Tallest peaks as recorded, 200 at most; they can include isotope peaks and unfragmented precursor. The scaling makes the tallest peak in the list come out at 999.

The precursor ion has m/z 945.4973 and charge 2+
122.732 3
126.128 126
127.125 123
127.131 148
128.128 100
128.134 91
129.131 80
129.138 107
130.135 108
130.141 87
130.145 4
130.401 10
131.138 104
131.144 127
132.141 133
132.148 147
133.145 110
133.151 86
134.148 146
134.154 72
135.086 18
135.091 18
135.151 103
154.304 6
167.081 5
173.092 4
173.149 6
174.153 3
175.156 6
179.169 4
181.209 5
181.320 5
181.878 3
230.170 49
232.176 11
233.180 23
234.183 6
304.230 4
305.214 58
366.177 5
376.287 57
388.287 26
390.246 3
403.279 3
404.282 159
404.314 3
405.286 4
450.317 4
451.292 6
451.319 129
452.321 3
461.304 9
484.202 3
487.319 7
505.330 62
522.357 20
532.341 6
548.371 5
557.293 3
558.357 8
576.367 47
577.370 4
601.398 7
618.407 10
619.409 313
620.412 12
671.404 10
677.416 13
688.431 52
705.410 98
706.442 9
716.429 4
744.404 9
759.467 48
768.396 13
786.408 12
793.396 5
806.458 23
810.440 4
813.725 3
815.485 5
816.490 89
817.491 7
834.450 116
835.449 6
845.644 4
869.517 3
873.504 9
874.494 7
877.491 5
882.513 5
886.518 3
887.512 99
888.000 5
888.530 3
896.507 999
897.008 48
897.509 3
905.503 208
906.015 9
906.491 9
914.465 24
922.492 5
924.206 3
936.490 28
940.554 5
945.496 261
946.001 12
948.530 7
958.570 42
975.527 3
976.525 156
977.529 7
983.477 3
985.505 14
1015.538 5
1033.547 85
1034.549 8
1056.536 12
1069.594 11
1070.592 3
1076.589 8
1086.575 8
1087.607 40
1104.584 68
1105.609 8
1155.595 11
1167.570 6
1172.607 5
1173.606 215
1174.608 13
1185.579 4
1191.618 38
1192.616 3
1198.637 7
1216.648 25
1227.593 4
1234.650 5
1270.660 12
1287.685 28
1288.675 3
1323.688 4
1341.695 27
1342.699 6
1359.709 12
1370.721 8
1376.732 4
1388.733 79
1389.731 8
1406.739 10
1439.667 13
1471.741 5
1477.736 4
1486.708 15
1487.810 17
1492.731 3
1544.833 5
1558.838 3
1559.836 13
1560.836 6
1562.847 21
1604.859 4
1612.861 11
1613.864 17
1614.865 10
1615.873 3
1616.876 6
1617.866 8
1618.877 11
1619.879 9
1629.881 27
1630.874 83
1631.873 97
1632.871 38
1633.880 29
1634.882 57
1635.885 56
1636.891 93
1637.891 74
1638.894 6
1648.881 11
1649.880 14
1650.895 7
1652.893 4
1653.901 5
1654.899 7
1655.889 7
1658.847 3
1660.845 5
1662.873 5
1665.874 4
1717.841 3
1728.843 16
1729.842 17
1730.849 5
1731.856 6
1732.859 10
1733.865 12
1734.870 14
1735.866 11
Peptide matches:
#1 (tmtpro)-VTAEEAAGAS(ph)PAK(tmtpro) | very strong, 99%
Modifications: a TMTpro tag on the N-terminus, phosphorylation on S10 and a TMTpro tag on K13
Monoisotopic mass: 1888.9793 Da
Cleavages seen: 12 of 12
From protein: MARCKS-related protein (MARCKSL1, P49006)
Residues: 13-25
Protein's organism: Homo sapiens
Neutral mass: 1888.980 Da
Termini: one end was not made by the enzyme
Peak labels: 896.51 precursor-98^2, 619.41 y3, 945.50 precursor^2, 1173.61 b10-98, 404.28 b1, 976.53 b7, 127.13 reporter ion, 132.15 reporter ion, 134.15 reporter ion, 132.14 reporter ion, 451.32 y1, 131.14 reporter ion, 126.13 reporter ion, 127.13 reporter ion, 834.45 b5, 133.15 reporter ion, 130.14 reporter ion, 129.14 reporter ion, 131.14 reporter ion, 135.15 reporter ion, 128.13 reporter ion, 705.41 b4, 128.13 reporter ion, 816.49 y6-98, 130.14 reporter ion, 133.15 reporter ion, 1033.55 b8, 129.13 reporter ion, 1388.73 y12-98, 134.15 reporter ion, 1104.58 b9, 505.33 b2, 305.21 tag ion, 376.29 a1, 688.43 y4-98, 897.01 precursor-98^2 M+1, 759.47 y5-98, 576.37 b3, 958.57 y8-98, 1087.61 y9-98, 936.49 precursor-18^2, 1287.69 y11-98, 1341.70 b12-98, 1216.65 y10-98, 914.47 y6, 806.46 a5, 522.36 y2, 1486.71 y12, 985.51 y7, 677.42 a4, 1174.61 b10-98 M+1, 1439.67 b12, 768.40 y4-18, 620.41 y3 M+1, 1270.66 b11-98, 786.41 y4, 946.00 precursor^2 M+1, 1056.54 y8, 1076.59 a9, 558.36 b3-18, 1389.73 y12-98 M+1, 1086.58 b9-18, 1034.55 b8 M+1, 601.40 y3-18, 977.53 b7 M+1, 817.49 y6-98 M+1, 487.32 b2-18, 948.53 a7, 1167.57 y9-18, 835.45 b5 M+1, 1342.70 b12-98 M+1, 1015.54 b8-18, 548.37 a3, 405.29 b1 M+1, 173.09 internal TA, 130.15 reporter ion, 577.37 b3 M+1, 1185.58 y9, 897.51 precursor-98^2 M+2, 452.32 y1 M+1

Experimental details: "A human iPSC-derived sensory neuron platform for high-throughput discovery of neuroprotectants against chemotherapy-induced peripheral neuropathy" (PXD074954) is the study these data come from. Sample species: Homo sapiens. SDS lysis, reduction/alkylation, methanol/chloroform precipitation, Lys-C/trypsin digestion, Fe-NTA phosphopeptide enrichment, TMTpro 18plex labelling, high-pH reversed-phase fractionation into 24 fractions, LC-MS/MS on Orbitrap Ascend. Recorded for this sample: run type: fraction series; extract: Fe-NTA phosphopeptide enrichment; fraction: 14. Digest: trypsin. Run on Orbitrap Ascend, fragmented with HCD.